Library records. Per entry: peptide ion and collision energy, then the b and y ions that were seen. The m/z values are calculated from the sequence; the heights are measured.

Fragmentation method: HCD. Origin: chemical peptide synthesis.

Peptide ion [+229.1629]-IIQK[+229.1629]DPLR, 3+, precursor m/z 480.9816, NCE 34
> 175.1190;120 "y1+"
> 343.2543;30 "b1+"
> 385.2558;520 "y3+"
> 456.3383;10 "b2+"
> 471.3311;20 "b4++"
> 528.8445;1000 "b5++"
> 549.8453;20 "y7++"
> 577.3709;20 "b6++"
> 633.9129;40 "b7++"

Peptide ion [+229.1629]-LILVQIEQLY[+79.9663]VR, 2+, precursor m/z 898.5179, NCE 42
> 175.1190;380 "y1+"
> 274.1874;70 "y2+"
> 343.2543;1000 "b1+"
> 456.3383;710 "b2+"
> 517.2170;80 "y3+"
> 569.4224;540 "b3+"
> 630.3011;60 "y4+"
> 668.4908;270 "b4+"
> 758.3597;30 "y5+"
> 796.5494;280 "b5+"
> 887.4023;40 "y6+"
> 909.6335;80 "b6+"
> 1000.4863;70 "y7+"
> 1038.6760;60 "b7+"
> 1166.7346;20 "b8+"
> 1227.6133;70 "y9+"
> 1340.6974;70 "y10+"
> 1453.7815;50 "y11+"

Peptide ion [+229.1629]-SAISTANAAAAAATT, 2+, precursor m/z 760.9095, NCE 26
> 221.1132;333 "y2+"
> 388.2393;111 "b2+"
> 434.2245;111 "y5+"
> 501.3234;778 "b3+"
> 588.3555;111 "b4+"
> 689.4031;333 "b5+"
> 874.4832;444 "b7+"
> 945.5203;666 "b8+"
> 1016.5574;1000 "b9+"
> 1087.5945;889 "b10+"
> 1158.6316;1000 "b11+"
> 1229.6687;778 "b12+"
> 1300.7058;444 "b13+"